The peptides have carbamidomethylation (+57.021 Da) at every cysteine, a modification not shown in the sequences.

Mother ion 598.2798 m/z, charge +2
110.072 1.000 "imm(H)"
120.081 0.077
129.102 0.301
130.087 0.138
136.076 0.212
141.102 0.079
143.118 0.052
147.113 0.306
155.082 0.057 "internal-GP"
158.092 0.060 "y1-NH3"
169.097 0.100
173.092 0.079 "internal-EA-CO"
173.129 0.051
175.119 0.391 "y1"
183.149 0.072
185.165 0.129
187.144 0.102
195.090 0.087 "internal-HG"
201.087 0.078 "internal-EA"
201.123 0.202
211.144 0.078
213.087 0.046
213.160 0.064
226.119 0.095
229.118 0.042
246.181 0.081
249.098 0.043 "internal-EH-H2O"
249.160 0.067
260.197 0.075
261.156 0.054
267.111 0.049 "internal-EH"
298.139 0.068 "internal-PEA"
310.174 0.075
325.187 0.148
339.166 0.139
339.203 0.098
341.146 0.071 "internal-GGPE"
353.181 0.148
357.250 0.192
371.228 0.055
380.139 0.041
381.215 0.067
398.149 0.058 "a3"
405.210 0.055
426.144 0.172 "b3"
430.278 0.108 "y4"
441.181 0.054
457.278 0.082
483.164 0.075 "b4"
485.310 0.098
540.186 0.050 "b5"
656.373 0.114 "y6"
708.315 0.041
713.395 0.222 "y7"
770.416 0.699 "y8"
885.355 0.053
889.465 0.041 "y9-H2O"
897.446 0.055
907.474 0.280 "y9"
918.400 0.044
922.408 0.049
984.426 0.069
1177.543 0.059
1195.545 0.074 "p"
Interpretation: [+27.9949]-MEHGGPEAAIR (0.85)
Formula: C49H78N16O17S | Theoretical neutral mass: 1194.5452 Da | Precursor error: -0.1 ppm | Share of listed intensity explained: 49% | Backbone bonds with an ion: 6 of 10 | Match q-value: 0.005 | Taxon: Spodoptera frugiperda | Residues the ladder does not order: M1-E2, P6-E7, A8-I10

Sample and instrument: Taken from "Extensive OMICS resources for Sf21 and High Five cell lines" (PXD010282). Organisms in this study: Spodoptera frugiperda and Trichoplusia ni. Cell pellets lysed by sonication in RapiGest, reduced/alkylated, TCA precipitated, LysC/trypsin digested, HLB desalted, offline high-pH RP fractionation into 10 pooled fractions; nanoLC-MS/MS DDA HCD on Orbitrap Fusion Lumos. Protease for the digest: trypsin. Multiply charged fragments may be listed at their singly charged m/z, since the data were charge-deconvoluted.